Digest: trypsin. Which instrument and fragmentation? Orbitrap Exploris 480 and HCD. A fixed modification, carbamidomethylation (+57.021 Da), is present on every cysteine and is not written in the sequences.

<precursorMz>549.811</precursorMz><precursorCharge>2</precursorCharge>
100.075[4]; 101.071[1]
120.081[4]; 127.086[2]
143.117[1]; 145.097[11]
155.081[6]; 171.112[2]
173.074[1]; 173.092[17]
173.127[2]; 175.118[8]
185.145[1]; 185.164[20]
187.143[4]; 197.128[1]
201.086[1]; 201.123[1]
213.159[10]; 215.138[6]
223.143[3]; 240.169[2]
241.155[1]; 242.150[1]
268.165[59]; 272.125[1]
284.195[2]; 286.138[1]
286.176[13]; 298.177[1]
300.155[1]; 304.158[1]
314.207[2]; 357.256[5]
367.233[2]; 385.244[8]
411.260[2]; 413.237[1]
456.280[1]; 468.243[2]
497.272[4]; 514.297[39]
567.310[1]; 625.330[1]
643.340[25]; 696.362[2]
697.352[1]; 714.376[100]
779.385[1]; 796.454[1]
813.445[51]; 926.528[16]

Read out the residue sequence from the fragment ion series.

Precursor (2+) at m/z 549.811: neutral mass 1097.607 Da.

y ladder (C-terminus first), start = water + proton (19.018):
y1 175.118: +156.100 = R
y2 304.158: +129.040 = E
y4 514.297: +210.139 = a gap that fits L/I + P (order open)
y5 643.340: +129.043 = E
y6 714.376: +71.036 = A
y7 813.445: +99.069 = V
y8 926.528: +113.083 = L/I
The last y ion falls 172.09 short of MH+, which corresponds to a gap that fits A + T (order open)

b series, reading in from the N-terminus, initial value a proton (1.007):
b2 173.092: +172.085 = a gap that fits A + T (order open)
b3 286.176: +113.084 = L/I
b4 385.244: +99.068 = V
b5 456.280: +71.036 = A

Reading, N- to C-terminus: [gap 172.085]LVAE[gap 210.139]ER (unresolved stretches are given as masses). L stands for leucine or isoleucine, which have the same mass.

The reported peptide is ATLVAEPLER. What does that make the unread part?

The gap of 172.085 is AT, calculated 172.085.
The gap of 210.139 is PL, calculated 210.137.
Its calculated mass is 1097.608 Da, and the precursor gives 1097.607.

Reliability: 0.99
Fragment annotation:
y6 714.376
b3-H2O 268.165
y7 813.445
y4 514.297
y5 643.340
internal LV-CO 185.164
b2 173.092
y8 926.528
b3 286.176
a2 145.097
internal LV 213.159
b4 385.244
y1 175.118
internal TL 215.138
b2-H2O 155.081
internal TL-CO 187.143
y4-NH3 497.272
internal LVA 284.195
internal VA 171.112
y6-H2O 696.362
b4-H2O 367.233
internal TLV 314.207
internal AE 201.086
y2 304.158
b5 456.280
y5-H2O 625.330
internal VAE 300.155
b6-H2O 567.310
internal VA-CO 143.117
y6-NH3 697.352
internal LVAE 413.237
internal TL-H2O 197.128